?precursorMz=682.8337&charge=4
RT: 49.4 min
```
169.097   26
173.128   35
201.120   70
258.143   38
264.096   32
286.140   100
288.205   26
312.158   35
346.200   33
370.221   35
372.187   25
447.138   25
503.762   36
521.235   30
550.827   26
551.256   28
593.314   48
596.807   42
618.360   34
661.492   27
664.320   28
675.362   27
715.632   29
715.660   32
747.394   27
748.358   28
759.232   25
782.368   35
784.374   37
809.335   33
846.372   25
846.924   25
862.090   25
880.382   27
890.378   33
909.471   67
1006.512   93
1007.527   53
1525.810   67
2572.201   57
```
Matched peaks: 675.36 = y7, 909.47 = y9, 1006.51 = y10, 503.76 = y10^2, 596.81 = y11^2, 846.92 = y16^2, 748.36 = y21^3, 2572.20 = y24, 286.14 = b3, 258.14 = a3, 372.19 = internal EGGK
Shortlist:
1. GVEVTVGHEQEEGGKWPYAGTAEAVK, 90%
Calculated monoisotopic mass: 2727.3140 Da; Precursor error: -3.0 ppm; Explained intensity: 35%; Bonds covered: 8 of 25; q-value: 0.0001; Precursor neutral mass: 2727.306 Da

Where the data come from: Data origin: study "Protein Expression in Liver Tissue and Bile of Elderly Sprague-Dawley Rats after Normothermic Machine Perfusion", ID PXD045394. Organism(s): Rattus norvegicus. Sample details: strain: Sprague-Dawley; material: liver tissue. Protease: trypsin. The mass spectrometer used for acquisition was impact II.